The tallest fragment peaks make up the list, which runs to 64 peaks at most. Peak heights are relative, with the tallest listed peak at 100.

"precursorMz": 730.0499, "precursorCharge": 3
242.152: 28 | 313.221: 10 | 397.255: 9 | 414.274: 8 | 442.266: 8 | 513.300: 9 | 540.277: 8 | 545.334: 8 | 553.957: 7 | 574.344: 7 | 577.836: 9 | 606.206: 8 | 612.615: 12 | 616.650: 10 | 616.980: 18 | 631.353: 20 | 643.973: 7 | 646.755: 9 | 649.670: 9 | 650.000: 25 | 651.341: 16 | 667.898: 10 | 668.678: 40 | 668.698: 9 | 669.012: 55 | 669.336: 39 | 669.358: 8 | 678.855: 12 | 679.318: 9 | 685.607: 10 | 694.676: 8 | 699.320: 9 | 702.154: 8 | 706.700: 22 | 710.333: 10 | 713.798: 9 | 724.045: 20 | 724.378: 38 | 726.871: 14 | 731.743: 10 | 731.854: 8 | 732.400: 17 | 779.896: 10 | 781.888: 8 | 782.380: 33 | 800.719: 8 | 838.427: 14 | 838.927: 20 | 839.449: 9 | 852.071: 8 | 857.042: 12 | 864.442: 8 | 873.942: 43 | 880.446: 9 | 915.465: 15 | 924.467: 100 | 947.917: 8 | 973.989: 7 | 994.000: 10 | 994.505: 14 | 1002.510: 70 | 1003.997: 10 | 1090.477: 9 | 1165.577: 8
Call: ALGVTALFDKHSN(+0.98)TTGITGQR [0.75] or something unlisted [0.25]
Interpreted peaks: {"242.152": "b3", "414.274": "a5", "442.266": "b5", "513.300": "b6", "631.353": "y6", "649.670": "y18+++", "668.678": "y19+++", "669.012": "y19+++ 13C", "669.336": "b13-H2O++", "724.045": "prec-H2O+++", "724.378": "prec-NH3+++", "732.400": "y7", "781.888": "y14++", "838.427": "y15++", "838.927": "y15++ 13C", "864.442": "b17++", "873.942": "y16++", "915.465": "y17-H2O++", "924.467": "y17++", "973.989": "y18++", "994.000": "y19-NH3++", "994.505": "y19-NH3++ 13C", "1002.510": "y19++"}

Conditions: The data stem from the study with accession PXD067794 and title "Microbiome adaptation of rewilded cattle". The sample analysed here came from Bos taurus. Experimental condition: material: feces; setting: rewilded free-ranging herd, forest and coastal foraging; extract: microbial cell protein, in-gel tryptic digest. Proteins were proteolysed with trypsin. Acquired on timsTOF Pro.